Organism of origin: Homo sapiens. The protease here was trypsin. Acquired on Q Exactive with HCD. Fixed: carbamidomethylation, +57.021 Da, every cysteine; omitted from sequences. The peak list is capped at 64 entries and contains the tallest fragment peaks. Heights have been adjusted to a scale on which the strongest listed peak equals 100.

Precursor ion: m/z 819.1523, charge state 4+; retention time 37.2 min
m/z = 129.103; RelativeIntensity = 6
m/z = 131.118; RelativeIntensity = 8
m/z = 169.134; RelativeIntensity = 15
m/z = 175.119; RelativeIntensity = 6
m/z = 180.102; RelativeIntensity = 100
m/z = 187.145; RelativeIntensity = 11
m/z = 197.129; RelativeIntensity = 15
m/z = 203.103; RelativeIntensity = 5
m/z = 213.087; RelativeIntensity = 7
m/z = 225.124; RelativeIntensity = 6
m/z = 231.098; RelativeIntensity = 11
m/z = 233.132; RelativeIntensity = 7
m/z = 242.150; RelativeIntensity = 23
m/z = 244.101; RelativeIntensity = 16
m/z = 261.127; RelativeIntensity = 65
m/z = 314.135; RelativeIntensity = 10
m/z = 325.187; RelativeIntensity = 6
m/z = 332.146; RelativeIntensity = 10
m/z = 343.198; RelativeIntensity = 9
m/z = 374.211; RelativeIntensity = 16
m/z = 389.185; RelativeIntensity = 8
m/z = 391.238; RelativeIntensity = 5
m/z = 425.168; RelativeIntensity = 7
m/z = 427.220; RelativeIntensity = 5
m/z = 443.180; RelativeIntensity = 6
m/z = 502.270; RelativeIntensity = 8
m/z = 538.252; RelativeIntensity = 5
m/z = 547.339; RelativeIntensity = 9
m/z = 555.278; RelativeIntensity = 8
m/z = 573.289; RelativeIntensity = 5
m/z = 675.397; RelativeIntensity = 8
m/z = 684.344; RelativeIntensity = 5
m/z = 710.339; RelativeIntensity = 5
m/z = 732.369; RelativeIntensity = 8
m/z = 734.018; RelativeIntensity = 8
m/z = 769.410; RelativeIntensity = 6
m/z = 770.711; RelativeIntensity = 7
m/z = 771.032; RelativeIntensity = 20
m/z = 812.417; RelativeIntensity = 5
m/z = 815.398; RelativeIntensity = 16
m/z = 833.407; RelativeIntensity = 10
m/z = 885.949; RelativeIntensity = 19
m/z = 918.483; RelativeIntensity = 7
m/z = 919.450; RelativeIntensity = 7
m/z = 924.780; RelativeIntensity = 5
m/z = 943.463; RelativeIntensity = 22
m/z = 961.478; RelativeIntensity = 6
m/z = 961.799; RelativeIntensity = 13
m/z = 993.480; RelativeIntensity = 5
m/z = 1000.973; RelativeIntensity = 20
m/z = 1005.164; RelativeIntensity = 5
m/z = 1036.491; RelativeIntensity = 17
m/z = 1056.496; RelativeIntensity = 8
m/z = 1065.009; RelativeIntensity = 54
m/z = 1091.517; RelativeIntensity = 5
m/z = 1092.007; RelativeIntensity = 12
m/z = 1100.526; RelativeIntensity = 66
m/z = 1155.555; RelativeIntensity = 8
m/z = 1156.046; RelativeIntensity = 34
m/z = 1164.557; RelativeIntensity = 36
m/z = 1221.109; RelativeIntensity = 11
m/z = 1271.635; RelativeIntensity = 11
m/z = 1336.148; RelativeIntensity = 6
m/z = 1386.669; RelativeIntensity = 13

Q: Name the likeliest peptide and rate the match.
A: {"LM[Oxidation]LQTETIQAGADDFKERYENEQPFRK": "confident, 99%"}

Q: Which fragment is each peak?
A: y1-H2O = 129.103, b2-CH4SO = 197.129, TE-CO internal = 203.103, TE-H2O internal = 213.087, TE internal = 231.098, a2 = 233.132, LQ internal = 242.150, b2 = 261.127, TET-H2O internal = 314.135, LQT-H2O internal = 325.187, TET internal = 332.146, LQT internal = 343.198, b3 = 374.211, M[Oxidation]LQ internal = 389.185, b4 = 502.270, y4 = 547.339, y5 = 675.397, y17 3+ = 710.339, b6 = 732.369, y18 3+ = 734.018, b7-CH4SO = 769.410, y12 2+ = 812.417, b7-H2O = 815.398, b7 = 833.407, y13 2+ = 885.949, y7 = 918.483, y23 3+ = 924.780, y14 2+ = 943.463, y15 2+ = 1000.973, y25 3+ = 1005.164, y16 2+ = 1036.491, y17-NH3 2+ = 1056.496, y17 2+ = 1065.009, y18-H2O 2+ = 1091.517, y18-NH3 2+ = 1092.007, y18 2+ = 1100.526, y19-H2O 2+ = 1155.555, y19-NH3 2+ = 1156.046, y19 2+ = 1164.557, y20 2+ = 1221.109, y21 2+ = 1271.635, y22 2+ = 1336.148, y23 2+ = 1386.669

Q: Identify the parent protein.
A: Phakinin (BFSP2, Q13515), residues 174 to 200.